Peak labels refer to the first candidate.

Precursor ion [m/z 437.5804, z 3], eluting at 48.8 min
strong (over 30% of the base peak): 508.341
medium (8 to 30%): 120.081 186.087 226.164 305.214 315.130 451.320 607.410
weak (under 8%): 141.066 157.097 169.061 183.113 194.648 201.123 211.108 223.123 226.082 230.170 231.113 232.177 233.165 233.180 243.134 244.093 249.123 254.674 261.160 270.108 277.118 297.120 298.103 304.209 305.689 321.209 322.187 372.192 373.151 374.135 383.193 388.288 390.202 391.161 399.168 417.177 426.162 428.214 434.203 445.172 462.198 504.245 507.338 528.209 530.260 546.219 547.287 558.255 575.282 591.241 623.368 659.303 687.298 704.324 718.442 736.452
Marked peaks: 451.32 [y1 +K[TMTpro]] | 226.16 [y1²⁺] | 508.34 [y2 +G] | 254.67 [y2²⁺] | 607.41 [y3 +V] | 304.21 [y3²⁺] | 736.45 [y4 +E] | 186.09 [b2 +AN] | 315.13 [b3 +E] | 462.20 [b4 +F] | 575.28 [b5 +L] | 704.32 [b6 +E] | 718.44 [y4-H2O] | 169.06 [b2-NH3] | 297.12 [b3-H2O] | 298.10 [b3-NH3] | 445.17 [b4-NH3] | 558.26 [b5-NH3] | 687.30 [b6-NH3] | 434.20 [a4] | 547.29 [a5] | 157.10 [int. VG] | 226.08 [int. NE-H2O] | 233.17 [int. FL-CO] | 243.13 [int. LE] | 244.09 [int. NE] | 249.12 [int. EF-CO] | 261.16 [int. FL] | 277.12 [int. EF] | 372.19 [int. EFL-H2O] | 373.15 [int. NEF-H2O] | 390.20 [int. EFL] | 391.16 [int. NEF] | 504.25 [int. NEFL] | 120.08 [immonium F] | 305.21 [cleaved tag]
Putative peptide: ANEFLEVGK[TMTpro] (prob. 0.99)
Share of listed intensity explained: 79%; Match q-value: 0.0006; Species: Mus musculus

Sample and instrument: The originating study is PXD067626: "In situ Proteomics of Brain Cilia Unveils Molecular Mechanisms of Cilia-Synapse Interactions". Source organism: Mus musculus. Sample details: extract: streptavidin-enriched biotinylated proteins; fraction: fraction 3. The digesting enzyme was trypsin. Ions fragmented via HCD.